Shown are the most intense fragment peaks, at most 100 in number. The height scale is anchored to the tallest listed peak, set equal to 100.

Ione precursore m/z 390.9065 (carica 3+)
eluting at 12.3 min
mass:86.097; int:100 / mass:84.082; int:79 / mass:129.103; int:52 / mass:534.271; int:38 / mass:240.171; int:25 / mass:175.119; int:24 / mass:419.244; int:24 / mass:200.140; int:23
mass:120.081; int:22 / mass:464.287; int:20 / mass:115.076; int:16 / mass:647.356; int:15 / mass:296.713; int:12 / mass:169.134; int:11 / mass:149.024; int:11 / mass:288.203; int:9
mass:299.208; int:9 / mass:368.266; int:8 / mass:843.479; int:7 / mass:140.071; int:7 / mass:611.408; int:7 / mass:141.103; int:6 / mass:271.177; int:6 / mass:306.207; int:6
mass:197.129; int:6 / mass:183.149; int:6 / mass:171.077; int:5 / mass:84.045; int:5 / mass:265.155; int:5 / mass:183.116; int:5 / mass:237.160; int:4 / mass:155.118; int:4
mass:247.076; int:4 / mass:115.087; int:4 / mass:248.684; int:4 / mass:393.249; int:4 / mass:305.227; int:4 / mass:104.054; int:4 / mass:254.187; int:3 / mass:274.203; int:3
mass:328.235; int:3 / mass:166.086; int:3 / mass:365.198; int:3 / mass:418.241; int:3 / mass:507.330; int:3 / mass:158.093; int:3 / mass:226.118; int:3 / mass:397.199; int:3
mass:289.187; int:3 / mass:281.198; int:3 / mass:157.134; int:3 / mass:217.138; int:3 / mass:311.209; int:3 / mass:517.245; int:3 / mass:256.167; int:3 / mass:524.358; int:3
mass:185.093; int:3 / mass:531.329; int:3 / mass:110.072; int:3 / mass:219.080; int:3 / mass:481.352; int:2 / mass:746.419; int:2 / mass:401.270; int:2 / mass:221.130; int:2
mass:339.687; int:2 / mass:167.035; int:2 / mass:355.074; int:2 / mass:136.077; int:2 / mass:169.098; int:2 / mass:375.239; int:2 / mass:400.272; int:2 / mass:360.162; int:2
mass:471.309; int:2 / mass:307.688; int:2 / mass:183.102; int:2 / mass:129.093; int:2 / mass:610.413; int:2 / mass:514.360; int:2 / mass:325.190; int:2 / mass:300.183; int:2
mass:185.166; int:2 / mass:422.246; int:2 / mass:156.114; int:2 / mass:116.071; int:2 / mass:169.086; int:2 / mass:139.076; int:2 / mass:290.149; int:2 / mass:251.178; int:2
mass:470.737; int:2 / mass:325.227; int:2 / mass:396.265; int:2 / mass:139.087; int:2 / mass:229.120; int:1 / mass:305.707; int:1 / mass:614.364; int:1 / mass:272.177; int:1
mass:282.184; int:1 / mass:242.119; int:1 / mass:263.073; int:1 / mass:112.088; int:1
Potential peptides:
* KAKPVIDMIR - 99%
Modifications: none
Monoisotopic mass: 1169.6954 Da
Precursor error: +1.9 ppm
Intensity explained: 49%
Protein: Large ribosomal subunit protein uL22 (rplV, A0A0K2G9U8)
Location: 17-26
Observed mass: 1169.698 Da
Residues the ladder does not order: K1-A2
Peak assignments:
| m/z | ion |
|---|---|
| 84.082 | Imm-K-NH3 |
| 86.097 | Imm-L/I |
| 104.054 | Imm-M |
| 112.088 | Imm-R-NH3 |
| 158.093 | y1-NH3 |
| 175.119 | y1 |
| 183.116 | b2-NH3 |
| 200.140 | b2 |
| 271.177 | y2-NH3 |
| 288.203 | y2 |
| 311.209 | b3-NH3 |
| 328.235 | b3 |
| 360.162 | internal IDM |
| 396.265 | internal AKPV |
| 419.244 | y3 |
| 422.246 | y7^2 |
| 507.330 | b5-NH3 |
| 517.245 | y4-NH3 |
| 524.358 | b5 |
| 534.271 | y4 |
| 647.356 | y5 |
| 746.419 | y6 |
| 843.479 | y7 |

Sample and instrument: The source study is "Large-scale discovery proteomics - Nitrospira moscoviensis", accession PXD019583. Sample species: Nitrospira moscoviensis. The sample: strain: M-1; genome: NZ_CP011801.1; material: cells; medium: NOB mineral salts medium with nitrite; setting: membrane bioreactor, steady state; extract: membrane protein fraction (DDM solubilised). The digesting enzyme was trypsin. MS/MS acquired on Q Exactive.